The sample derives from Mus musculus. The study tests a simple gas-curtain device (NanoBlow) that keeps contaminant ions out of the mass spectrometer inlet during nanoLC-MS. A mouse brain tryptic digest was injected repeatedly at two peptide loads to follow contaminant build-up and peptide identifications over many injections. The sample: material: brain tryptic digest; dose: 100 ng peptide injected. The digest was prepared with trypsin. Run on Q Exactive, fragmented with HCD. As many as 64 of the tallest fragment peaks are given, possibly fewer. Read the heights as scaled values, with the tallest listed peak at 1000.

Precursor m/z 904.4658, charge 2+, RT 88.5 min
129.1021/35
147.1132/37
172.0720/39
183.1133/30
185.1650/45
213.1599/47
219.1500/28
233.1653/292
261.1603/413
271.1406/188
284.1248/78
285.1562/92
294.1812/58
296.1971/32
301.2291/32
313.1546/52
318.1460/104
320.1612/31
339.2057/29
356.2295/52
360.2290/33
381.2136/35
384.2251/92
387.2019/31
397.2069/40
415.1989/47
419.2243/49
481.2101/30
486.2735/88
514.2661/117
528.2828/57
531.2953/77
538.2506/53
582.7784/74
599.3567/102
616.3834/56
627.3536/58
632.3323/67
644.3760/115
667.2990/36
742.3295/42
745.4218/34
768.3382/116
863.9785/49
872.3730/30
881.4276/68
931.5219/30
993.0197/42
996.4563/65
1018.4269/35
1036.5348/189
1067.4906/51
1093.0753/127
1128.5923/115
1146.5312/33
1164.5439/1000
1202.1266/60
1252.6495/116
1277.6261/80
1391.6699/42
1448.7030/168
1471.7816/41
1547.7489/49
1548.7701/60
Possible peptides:
  LFVGNLPADITEDEFK	0.99
Modifications: none; Theoretical neutral mass: 1806.9040 Da; Error: +7.2 ppm; Share of listed intensity explained: 67%; Bond coverage: 13 of 15; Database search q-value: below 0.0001; Protein's organism: Mus musculus
Peak labels:
mz,ion
129.1021,y1-H2O
147.1132,y1
172.0720,int. GN
233.1653,a2
261.1603,b2
271.1406,int. VGN
284.1248,int. PAD
285.1562,int. GNL
294.1812,y2
360.2290,b3
384.2251,int. VGNL
397.2069,int. LPAD
514.2661,b5-NH3
531.2953,b5
538.2506,y4
582.7784,y10++
616.3834,a6
627.3536,b6-NH3
644.3760,b6
667.2990,y5
768.3382,y6
881.4276,y7
996.4563,y8
1067.4906,y9
1146.5312,y10-H2O
1164.5439,y10
1252.6495,b12-H2O
1277.6261,y11
1391.6699,y12
1448.7030,y13
1547.7489,y14